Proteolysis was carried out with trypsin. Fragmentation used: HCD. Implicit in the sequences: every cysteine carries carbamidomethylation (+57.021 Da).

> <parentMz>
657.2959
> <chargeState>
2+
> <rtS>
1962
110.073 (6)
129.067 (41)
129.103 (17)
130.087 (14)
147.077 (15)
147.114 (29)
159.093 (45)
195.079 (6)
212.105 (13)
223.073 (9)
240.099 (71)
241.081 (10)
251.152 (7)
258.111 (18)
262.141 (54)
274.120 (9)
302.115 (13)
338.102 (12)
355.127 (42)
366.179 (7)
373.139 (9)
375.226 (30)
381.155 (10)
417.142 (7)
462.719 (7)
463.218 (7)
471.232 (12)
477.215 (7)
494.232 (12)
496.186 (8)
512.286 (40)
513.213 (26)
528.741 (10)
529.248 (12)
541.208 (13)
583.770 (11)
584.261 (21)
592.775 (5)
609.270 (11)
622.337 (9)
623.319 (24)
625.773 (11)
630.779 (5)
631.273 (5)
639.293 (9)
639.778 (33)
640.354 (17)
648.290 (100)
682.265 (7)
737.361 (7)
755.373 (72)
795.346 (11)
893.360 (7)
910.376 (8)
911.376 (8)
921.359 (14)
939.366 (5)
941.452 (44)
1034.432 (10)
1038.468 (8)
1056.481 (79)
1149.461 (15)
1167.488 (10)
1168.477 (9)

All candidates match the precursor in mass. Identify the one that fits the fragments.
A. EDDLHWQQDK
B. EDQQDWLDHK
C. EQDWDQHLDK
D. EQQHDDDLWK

The answer is C.

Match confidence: almost certain
Ion assignments:
- H immonium, 110.07
- y1-H2O, 129.10
- y1-NH3, 130.09
- y1, 147.11
- W immonium, 159.09
- b2-H2O, 240.10
- b2-NH3, 241.08
- int(HL), 251.15
- b2, 258.11
- y2, 262.14
- int(DW-CO), 274.12
- int(DW), 302.12
- b3-H2O, 355.13
- int(HLD), 366.18
- b3, 373.14
- y3, 375.23
- int(DQH), 381.16
- int(DWD), 417.14
- y7-NH3²⁺, 462.72
- y7-NH3²⁺ M+1, 463.22
- y7²⁺, 471.23
- y4, 512.29
- y8²⁺, 528.74
- b4-H2O, 541.21
- y9-H2O²⁺, 583.77
- y9-NH3²⁺, 584.26
- y9²⁺, 592.78
- y5-H2O, 622.34
- y5-NH3, 623.32
- parent-H2O²⁺, 648.29
- y6-H2O, 737.36
- y6, 755.37
- a7, 911.38
- b7-H2O, 921.36
- b7, 939.37
- y7, 941.45
- b8-H2O, 1034.43
- y8-H2O, 1038.47
- y8, 1056.48
- b9-H2O, 1149.46
- b9, 1167.49